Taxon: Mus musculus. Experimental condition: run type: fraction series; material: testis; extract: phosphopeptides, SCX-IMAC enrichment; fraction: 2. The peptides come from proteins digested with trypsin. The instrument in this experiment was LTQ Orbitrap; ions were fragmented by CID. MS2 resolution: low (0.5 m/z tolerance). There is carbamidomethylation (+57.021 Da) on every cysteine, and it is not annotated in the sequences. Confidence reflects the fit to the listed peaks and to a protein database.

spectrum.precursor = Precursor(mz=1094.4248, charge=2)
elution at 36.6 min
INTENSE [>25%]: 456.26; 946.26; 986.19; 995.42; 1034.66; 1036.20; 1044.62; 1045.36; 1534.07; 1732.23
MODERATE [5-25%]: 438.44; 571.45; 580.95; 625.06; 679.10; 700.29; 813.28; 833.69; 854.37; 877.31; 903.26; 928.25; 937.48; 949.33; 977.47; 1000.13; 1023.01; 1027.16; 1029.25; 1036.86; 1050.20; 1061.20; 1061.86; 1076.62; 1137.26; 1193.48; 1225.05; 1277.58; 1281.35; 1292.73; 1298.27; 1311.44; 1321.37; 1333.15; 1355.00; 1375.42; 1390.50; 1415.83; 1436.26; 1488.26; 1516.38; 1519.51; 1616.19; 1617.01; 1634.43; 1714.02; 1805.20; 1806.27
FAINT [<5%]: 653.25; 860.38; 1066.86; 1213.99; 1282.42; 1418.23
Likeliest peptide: VVPSPDS[Phospho]DSDT[Phospho]DLEDPSPR 0.30; else VVPSPDS[Phospho]DS[Phospho]DTDLEDPSPR 0.30; else VVPS[Phospho]PDSDS[Phospho]DTDLEDPSPR 0.20; else VVPS[Phospho]PDSDSDT[Phospho]DLEDPSPR 0.15
Source protein: Carbohydrate-responsive element-binding protein (Mlxipl, Q99MZ3)
Location: 17-35
Species: Mus musculus
Measured neutral mass: 2186.835 Da
Fragment ions for the first candidate: y4 (456.26) | y6 (700.29) | y7 (813.28) | y15-H3PO4^2+ (854.37) | b8 (877.31) | y15^2+ (903.26) | y8 (928.25) | b9-H2O or y17-H3PO4^2+ (946.26) | y17^2+ (995.42) | prec-H3PO4^2+ (1045.36) | b10-H2O (1061.20) | y11 (1311.44) | b12 (1375.42) | b13-H3PO4 (1390.50) | b13 (1488.26) | b14-H3PO4 (1519.51) | b15-H3PO4 (1634.43) | b15 (1732.23)